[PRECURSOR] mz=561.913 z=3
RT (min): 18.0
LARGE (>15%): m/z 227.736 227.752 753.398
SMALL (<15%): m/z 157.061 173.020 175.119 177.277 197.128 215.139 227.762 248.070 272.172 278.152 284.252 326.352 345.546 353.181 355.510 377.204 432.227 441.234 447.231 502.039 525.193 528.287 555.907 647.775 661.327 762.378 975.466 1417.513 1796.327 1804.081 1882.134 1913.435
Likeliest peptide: SC(+57.02)SSTPSSGATVDSGQR (confidence 0.90)
Explained intensity: 9% | Measured neutral mass: 1682.717 Da
Peak assignments: 447.231 (y4); 248.070 (b2); 661.327 (y6); 555.907 (prec-H2O+++); 762.378 (y7); 175.119 (y1)

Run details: Cleaved with trypsin. Fragmentation: HCD.